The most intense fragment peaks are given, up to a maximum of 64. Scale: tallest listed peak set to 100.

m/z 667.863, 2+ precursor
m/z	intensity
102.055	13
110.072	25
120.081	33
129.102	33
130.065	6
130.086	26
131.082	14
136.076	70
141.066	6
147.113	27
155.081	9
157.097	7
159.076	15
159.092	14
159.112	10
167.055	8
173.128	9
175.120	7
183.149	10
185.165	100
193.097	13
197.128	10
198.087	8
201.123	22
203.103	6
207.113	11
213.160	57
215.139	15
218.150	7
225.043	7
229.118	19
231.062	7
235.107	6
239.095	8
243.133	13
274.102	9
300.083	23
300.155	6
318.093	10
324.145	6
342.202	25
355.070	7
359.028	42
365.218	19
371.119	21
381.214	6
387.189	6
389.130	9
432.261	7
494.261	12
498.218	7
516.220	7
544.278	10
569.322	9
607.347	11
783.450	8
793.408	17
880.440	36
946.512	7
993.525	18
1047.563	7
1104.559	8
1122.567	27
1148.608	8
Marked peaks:
m/z 147.113: y1+ +K
m/z 218.150: y2+ +A
m/z 365.218: y3+ +F
m/z 494.261: y4+ +E
m/z 607.347: y5+ +L
m/z 793.408: y7+ +GE
m/z 880.440: y8+ +S
m/z 993.525: y9+ +L
m/z 1122.567: y10+ +E
m/z 213.160: b2+ +IV
m/z 342.202: b3+ +E
m/z 129.102: y1-H2O+
m/z 130.086: y1-NH3+
m/z 201.123: y2-NH3+
m/z 1104.559: y10-H2O+
m/z 185.165: a2+
m/z 215.139: internal-EL-CO
m/z 229.118: internal-VE
m/z 243.133: internal-EL
m/z 274.102: internal-SGE
m/z 300.155: internal-GEL
m/z 387.189: internal-ELSG
m/z 102.055: immonium E
m/z 120.081: immonium F
First choice: IVELSGELEFAK - firm, 99%
Molecular formula: C61H99N13O20; Calculated mass: 1333.7129 Da; Matched intensity: 54%; Bonds covered: 9 of 11; Protein: Large ribosomal subunit protein mL52 (mRpL52, Q7JWG9); Residues: 83-94; Taxon: Drosophila melanogaster; Order taken from the database: I1-V2, G6-E7

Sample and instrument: Sample: Drosophila melanogaster. Digestion was done with trypsin. The mass spectrometer used was Q Exactive, with HCD as the fragmentation method.